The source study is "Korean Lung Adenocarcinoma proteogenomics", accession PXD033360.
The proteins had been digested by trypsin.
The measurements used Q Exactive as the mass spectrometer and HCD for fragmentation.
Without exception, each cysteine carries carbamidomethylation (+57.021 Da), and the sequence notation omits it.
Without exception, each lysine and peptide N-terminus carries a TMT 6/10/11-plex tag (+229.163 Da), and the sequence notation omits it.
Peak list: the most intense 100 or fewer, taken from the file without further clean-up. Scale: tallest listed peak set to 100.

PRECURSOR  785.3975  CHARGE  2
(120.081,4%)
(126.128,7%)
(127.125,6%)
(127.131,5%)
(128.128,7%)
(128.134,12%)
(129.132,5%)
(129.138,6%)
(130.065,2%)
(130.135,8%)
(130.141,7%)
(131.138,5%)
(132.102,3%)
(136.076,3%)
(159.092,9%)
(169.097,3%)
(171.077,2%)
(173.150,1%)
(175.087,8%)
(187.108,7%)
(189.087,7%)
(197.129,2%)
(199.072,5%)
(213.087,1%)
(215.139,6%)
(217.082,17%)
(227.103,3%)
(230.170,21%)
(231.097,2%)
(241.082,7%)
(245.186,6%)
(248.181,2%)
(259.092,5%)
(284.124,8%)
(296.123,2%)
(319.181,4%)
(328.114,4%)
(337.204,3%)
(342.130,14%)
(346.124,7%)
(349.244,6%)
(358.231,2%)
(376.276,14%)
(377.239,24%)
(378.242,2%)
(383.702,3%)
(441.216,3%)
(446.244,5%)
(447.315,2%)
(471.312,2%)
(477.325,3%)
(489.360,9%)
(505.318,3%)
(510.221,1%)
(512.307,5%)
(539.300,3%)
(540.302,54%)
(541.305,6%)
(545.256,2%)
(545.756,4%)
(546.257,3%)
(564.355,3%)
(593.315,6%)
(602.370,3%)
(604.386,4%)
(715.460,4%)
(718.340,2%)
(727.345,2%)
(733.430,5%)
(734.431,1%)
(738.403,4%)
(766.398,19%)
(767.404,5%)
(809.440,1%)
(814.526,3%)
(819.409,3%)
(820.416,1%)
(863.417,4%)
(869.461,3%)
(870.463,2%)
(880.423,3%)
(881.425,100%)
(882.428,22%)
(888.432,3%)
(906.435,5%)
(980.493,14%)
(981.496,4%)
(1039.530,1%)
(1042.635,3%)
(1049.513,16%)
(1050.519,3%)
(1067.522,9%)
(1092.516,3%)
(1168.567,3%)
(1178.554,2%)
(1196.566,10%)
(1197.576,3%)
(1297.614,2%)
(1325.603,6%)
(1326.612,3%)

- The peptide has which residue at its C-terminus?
  Residue: leucine or isoleucine (L/I).

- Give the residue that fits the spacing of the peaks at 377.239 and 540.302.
  gap=163.063; residue=tyrosine (Y); residue mass=163.063

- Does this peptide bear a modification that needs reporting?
  No modifications to list.

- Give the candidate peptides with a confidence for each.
  FYPEDVSEELI
Match probability: 0.99

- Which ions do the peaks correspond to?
  120.081 Imm-F
126.128 tag reporter
127.125 tag reporter
127.131 tag reporter
128.128 tag reporter
128.134 tag reporter
129.132 tag reporter
129.138 tag reporter
130.135 tag reporter
130.141 tag reporter
131.138 tag reporter
132.102 y_1
136.076 Imm-Y
169.097 int VS-H2O
187.108 int VS
189.087 int SE-CO
199.072 int SE-H2O
217.082 int SE
227.103 int PE
230.170 tag ion
231.097 int EE-CO
241.082 int EE-H2O
245.186 y_2
259.092 int EE
328.114 int SEE-H2O
342.130 int PED
346.124 int SEE
349.244 a_1
377.239 b_1
378.242 b_1 13C
512.307 a_2
540.302 b_2
541.305 b_2 13C
738.403 a_4
766.398 b_4
767.404 b_4 13C
863.417 b_5-H2O
881.425 b_5
882.428 b_5 13C
980.493 b_6
981.496 b_6 13C
1039.530 a_7
1049.513 b_7-H2O
1050.519 b_7-H2O 13C
1067.522 b_7
1168.567 a_8
1178.554 b_8-H2O
1196.566 b_8
1197.576 b_8 13C
1297.614 a_9
1325.603 b_9
1326.612 b_9 13C

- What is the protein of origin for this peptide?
  Moesin (MSN, P26038), residues 84 to 94.

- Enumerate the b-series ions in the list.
  b1, b2, b4, b5, b6, b7, b8 and b9.

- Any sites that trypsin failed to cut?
  No missed cleavages.